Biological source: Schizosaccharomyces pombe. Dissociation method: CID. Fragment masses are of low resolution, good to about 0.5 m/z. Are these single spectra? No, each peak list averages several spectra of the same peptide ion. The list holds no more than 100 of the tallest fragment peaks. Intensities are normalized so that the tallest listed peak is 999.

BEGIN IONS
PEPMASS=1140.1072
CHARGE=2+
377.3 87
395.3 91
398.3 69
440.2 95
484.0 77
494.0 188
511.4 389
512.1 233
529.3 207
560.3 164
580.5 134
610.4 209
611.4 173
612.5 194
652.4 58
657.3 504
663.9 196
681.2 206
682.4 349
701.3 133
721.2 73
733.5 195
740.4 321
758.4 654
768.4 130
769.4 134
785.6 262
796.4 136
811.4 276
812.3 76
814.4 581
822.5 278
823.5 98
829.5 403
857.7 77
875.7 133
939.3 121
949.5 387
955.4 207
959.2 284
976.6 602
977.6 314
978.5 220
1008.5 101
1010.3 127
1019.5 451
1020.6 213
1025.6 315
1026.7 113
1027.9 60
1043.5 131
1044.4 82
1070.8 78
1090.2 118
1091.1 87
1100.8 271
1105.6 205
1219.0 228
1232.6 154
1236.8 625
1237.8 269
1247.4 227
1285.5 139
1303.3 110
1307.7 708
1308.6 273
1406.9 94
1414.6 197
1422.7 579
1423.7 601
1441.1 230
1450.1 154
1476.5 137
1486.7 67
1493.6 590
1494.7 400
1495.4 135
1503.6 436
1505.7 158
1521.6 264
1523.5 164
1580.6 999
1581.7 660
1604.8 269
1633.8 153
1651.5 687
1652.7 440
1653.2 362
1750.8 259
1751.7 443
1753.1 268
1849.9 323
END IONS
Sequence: QITSVVASADALFFATPHLYK
Estimated confidence: high
Also possible: none
Monoisotopic mass: 2278.1998 Da
Intensity explained: 58%
From protein: Sulfite reductase [NADPH] subunit beta (sir1, Q1K9C2)
Residues: 91-111
Organism: Schizosaccharomyces pombe
Identified fragments:
560.3 y4
657.3 y5
758.4 y6
829.5 y7
976.6 y8
1236.8 y10
1307.7 y11
1422.7 y12
1493.6 y13
1580.6 y14
1651.5 y15
1750.8 y16
1849.9 y17
1019.5 y19(2+)
529.3 b5
857.7 b9
1043.5 b11
1521.6 b15
811.4 y7-H2O
1105.6 y9-H2O
1633.8 y15-H2O
512.1 b5-NH3
610.4 b6-H2O
681.2 b7-H2O
682.4 b7-NH3
768.4 b8-H2O
769.4 b8-NH3
955.4 b10-NH3
1285.5 b13-H2O
1604.8 b16-H2O
977.6 y8 13C
1044.4 b11 13C
1237.8 y10 13C
1308.6 y11 13C
1423.7 y12 13C
1494.7 y13 13C
1581.7 y14 13C
1652.7 y15 13C